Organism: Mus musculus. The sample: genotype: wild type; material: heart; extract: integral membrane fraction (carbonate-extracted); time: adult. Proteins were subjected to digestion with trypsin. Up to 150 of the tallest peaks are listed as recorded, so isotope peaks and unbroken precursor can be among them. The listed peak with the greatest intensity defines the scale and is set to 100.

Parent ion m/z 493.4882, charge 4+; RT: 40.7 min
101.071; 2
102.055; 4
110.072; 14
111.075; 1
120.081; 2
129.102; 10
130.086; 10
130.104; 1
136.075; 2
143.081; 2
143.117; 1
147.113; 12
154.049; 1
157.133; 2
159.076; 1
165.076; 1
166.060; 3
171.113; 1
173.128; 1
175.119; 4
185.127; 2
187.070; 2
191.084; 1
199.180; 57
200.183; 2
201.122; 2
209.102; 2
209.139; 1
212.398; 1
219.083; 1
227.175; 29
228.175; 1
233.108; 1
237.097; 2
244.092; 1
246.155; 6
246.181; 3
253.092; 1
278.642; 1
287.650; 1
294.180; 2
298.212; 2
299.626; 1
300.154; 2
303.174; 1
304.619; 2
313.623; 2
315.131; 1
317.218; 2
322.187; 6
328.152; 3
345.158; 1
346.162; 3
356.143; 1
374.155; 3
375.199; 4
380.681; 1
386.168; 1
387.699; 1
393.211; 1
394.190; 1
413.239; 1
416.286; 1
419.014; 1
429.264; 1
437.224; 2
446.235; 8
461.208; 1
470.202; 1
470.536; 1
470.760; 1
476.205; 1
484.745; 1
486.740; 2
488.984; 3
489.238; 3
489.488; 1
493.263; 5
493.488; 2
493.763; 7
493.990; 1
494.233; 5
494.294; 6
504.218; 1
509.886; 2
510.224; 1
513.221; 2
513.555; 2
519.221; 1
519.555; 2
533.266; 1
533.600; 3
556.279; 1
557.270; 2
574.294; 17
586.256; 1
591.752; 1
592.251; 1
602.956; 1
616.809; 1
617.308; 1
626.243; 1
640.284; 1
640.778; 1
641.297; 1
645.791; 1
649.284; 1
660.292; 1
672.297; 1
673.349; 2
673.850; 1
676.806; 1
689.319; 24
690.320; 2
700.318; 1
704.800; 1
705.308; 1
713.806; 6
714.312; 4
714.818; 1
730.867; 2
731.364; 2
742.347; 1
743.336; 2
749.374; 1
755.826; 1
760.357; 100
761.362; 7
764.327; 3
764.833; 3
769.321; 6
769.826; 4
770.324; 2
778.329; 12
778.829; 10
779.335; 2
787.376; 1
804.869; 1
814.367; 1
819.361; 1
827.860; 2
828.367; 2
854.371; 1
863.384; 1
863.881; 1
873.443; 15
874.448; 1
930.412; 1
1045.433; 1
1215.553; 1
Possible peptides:
* (+27.99)-HAHHDLGRESEEEVAVK: more likely than not, 70%
* another sequence or form: less likely, 30%
Precursor neutral mass: 1969.924 Da
Fragment assignments:
ion	m/z
H immonium	110.072
y1+	147.113
b13++	778.329
b13++ isotope	778.829
y1-NH3+	130.086
y1-H2O+	129.102
b12++	713.806
b13-H2O++	769.321
b13-H2O++ isotope	769.826
E immonium	102.055
b12++ isotope	714.312
a3+	346.162
b3+	374.155
b1+	166.060
p-H2O++++	488.984
p-H2O++++ isotope	489.238
y2+	246.181
b5++	313.623
a2+	209.102
y12++	673.349
b14++ isotope	828.367
y13++ isotope	731.364
b2+	237.097
b13-H2O++ 2nd isotope	770.324
b5-H2O++	304.619
b13++ 2nd isotope	779.335
b14++	827.860
p++++	493.488
y13++	730.867
EVA internal	300.154
y3+	317.218
b15++	863.384
b3-H2O+	356.143
b12+++	476.205
y12++ isotope	673.850
b12-H2O++	704.800
b11-H2O++	640.284
b12-H2O++ isotope	705.308
y4+	416.286
y14+++	533.266
b5+	626.243
y1-H2O+ isotope	130.104
b15-H2O++	854.371
y11++ isotope	617.308
b13+++	519.221
y11++	616.809
p-H2O++++ 2nd isotope	489.488
b11-NH3++	640.778
b15++ isotope	863.881
b12++ 2nd isotope	714.818
H immonium isotope	111.075
b11++	649.284